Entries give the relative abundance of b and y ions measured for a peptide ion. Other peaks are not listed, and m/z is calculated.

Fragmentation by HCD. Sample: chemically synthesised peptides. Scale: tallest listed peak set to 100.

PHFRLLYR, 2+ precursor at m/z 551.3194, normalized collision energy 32
-----
175.119  100 <y1>
235.119  75 <b2>
338.182  9 <y2>
382.187  5 <b3>
382.732  10 <b6(2+)>
434.264  17 <y6(2+)>
451.266  9 <y3>
464.264  8 <b7(2+)>
502.793  29 <y7(2+)>
538.288  12 <b4>
564.350  20 <y4>
651.373  7 <b5>
720.452  4 <y5>
764.457  17 <b6>
867.520  9 <y6>
927.520  46 <b7>
-----

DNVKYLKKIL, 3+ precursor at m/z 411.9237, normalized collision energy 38
-----
132.102  71 <y1>
230.077  100 <b2>
245.186  28 <y2>
307.734  3 <y5(2+)>
329.146  15 <b3>
373.281  47 <y3>
389.265  15 <y6(2+)>
453.313  41 <y7(2+)>
457.241  5 <b4>
495.293  2 <b8(2+)>
501.376  43 <y4>
502.847  18 <y8(2+)>
614.460  13 <y5>
620.304  16 <b5>
733.388  4 <b6>
777.523  17 <y6>
905.618  5 <y7>
-----

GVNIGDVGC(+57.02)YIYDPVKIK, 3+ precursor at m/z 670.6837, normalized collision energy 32
-----
136.074  53 <Imm-Y>
147.113  40 <y1>
157.097  55 <b2>
260.197  31 <y2>
271.140  100 <b3>
292.710  4 <y5(2+)>
384.224  9 <b4>
388.292  24 <y3>
487.360  4 <y4>
556.273  3 <b6>
584.413  98 <y5>
649.844  10 <y10(2+)>
678.355  19 <y11(2+)>
699.440  25 <y6>
727.889  23 <y12(2+)>
785.403  7 <y13(2+)>
813.913  68 <y14(2+)>
862.503  56 <y7>
870.455  15 <y15(2+)>
927.477  12 <y16(2+)>
975.587  31 <y8>
1138.651  28 <y9>
1298.681  9 <y10>
1355.703  24 <y11>
1454.771  4 <y12>
1626.820  6 <y14>
-----

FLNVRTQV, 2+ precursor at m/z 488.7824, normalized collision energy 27
-----
118.086  2 <y1>
261.160  17 <b2>
375.203  5 <b3>
415.248  1 <y7(2+)>
430.243  1 <b7(2+)>
503.294  9 <y4>
602.362  13 <y5>
630.372  3 <b5>
716.405  100 <y6>
731.420  2 <b6>
829.489  14 <y7>
859.478  3 <b7>
-----

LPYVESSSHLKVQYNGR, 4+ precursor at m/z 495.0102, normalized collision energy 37
-----
175.119  15 <y1>
211.144  13 <b2>
232.140  14 <y2>
346.183  29 <y3>
509.247  51 <y4>
557.809  34 <y9(2+)>
601.325  25 <y10(2+)>
637.305  67 <y5>
644.841  12 <y11(2+)>
688.357  83 <y12(2+)>
736.374  91 <y6>
752.879  71 <y13(2+)>
802.413  44 <y14(2+)>
864.469  100 <y7>
883.945  12 <y15(2+)>
977.553  61 <y8>
1114.612  7 <y9>
-----

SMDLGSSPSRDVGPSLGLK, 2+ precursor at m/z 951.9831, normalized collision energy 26
-----
147.113  8 <y1>
317.218  25 <y3>
334.107  17 <b3>
614.387  17 <y6>
656.865  8 <y13(2+)>
671.409  25 <y7>
728.891  8 <y15(2+)>
770.477  33 <y8>
785.433  100 <y16(2+)>
822.388  17 <b17(2+)>
842.947  12 <y17(2+)>
878.930  8 <b18(2+)>
908.467  4 <y18(2+)>
1133.489  33 <b11>
1225.690  17 <y12>
1232.558  17 <b12>
1289.579  17 <b13>
1586.748  12 <b16>
-----